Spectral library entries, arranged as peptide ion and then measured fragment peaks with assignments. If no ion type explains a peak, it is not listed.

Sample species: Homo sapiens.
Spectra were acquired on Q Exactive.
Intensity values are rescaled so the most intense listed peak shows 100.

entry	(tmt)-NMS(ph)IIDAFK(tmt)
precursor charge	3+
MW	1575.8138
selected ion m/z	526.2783
mass  Abundance [%]  ion
104.053  5  immonium M
120.081  74  immonium F
159.077  18  DA-CO internal
187.071  7  DA internal
201.123  4  ID-CO internal
229.118  16  ID internal
230.170  40  intact tag
262.176  2  y2^2+
316.218  2  a1
344.213  17  b1
376.276  100  y1
447.259  3  a2
475.254  13  b2
523.345  52  y2
544.276  38  b3-H3PO4
594.382  25  y3
657.359  62  b4-H3PO4
691.397  2  y4-H2O
709.409  19  y4
770.444  4  b5-H3PO4
885.469  5  b6-H3PO4
Posterior probability: 0.99

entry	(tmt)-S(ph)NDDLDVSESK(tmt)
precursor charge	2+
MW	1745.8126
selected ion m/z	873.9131
mass  Abundance [%]  ion
102.055  7  immonium E
230.170  100  intact tag
376.275  37  y1
397.167  7  b1
413.235  3  b2-H3PO4
463.308  23  y2
528.263  8  b3-H3PO4
592.352  4  y3
626.236  4  b3
643.288  10  b4-H3PO4
679.381  10  y4
741.265  4  b4
778.450  21  y5
824.925  15  p-H3PO4^2+
871.398  9  b6-H3PO4
893.479  4  y6
1006.562  7  y7
1121.590  6  y8
Posterior probability: 0.99